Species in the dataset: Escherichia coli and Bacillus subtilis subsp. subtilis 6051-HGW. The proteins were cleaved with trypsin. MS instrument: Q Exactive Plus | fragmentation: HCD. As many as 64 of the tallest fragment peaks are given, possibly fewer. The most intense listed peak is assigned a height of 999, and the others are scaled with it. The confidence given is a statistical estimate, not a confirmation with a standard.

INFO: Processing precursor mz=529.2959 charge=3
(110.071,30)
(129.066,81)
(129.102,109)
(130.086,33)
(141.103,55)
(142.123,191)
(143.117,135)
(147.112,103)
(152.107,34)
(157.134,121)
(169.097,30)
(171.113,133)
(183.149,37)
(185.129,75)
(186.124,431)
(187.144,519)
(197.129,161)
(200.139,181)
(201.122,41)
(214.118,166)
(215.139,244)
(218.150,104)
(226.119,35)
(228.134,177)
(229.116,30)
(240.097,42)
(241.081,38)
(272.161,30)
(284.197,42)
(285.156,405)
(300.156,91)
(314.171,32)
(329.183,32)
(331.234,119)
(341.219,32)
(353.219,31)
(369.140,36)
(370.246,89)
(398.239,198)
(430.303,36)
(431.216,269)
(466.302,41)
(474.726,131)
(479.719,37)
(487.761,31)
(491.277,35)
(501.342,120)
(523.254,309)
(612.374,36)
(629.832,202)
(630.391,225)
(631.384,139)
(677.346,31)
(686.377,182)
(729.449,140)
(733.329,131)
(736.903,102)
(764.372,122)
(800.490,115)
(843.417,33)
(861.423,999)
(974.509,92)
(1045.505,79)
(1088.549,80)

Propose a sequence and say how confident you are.
ITIGLNLPSGEMGRK
Match probability: 99%

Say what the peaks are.
147.112 is y1, 491.277 is y4, 677.346 is y6, 764.372 is y7, 861.423 is y8, 431.216 is y8^2, 974.509 is y9, 487.761 is y9^2, 1088.549 is y10, 629.832 is y12^2, 686.377 is y13^2, 736.903 is y14^2, 215.139 is b2, 612.374 is b6, 129.102 is y1-H2O, 130.086 is y1-NH3, 843.417 is y8-H2O, 197.129 is b2-H2O, 187.144 is a2, 272.161 is internal TIG, 284.197 is internal IGL, 341.219 is internal LNL
Probably co-isolated: NVALEEQAVEAVLAK (3+), giving 214.118 is b2, 218.150 is y2, 285.156 is b3, 331.234 is y3, 398.239 is b4, 430.303 is y4, 501.342 is y5, 729.449 is y7, 800.490 is y8